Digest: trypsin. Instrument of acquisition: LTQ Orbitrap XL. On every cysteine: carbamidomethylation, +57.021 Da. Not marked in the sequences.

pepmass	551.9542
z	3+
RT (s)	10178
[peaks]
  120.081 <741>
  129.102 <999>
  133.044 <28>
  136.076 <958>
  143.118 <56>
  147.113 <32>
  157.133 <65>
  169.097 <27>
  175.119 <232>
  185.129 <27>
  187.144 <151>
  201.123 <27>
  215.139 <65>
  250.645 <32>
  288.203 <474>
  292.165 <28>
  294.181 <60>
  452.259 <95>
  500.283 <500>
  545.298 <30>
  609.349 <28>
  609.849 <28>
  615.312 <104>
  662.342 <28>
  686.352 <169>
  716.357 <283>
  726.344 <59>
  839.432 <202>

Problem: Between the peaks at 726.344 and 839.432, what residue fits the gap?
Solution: The distance between the peaks is 113.088, which fits the residue mass of leucine or isoleucine (L/I), 113.084.

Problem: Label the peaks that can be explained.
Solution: 175.12: y1, 288.20: y2, 500.28: y4, 250.65: y4^2, 615.31: y5, 716.36: y6, 726.34: b6, 839.43: b7, 201.12: int. SL, 120.08: immonium F

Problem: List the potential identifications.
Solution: KFEFSSLVTDPDIR
ID confidence: confident, 99%
Runners-up: none

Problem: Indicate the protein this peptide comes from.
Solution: Helicase HerA central domain-containing protein (PP_4448, Q88EL4), residues 119 to 132.

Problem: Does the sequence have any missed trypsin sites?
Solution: Missed sites: 1, after K1.

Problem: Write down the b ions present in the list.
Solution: b6 and b7.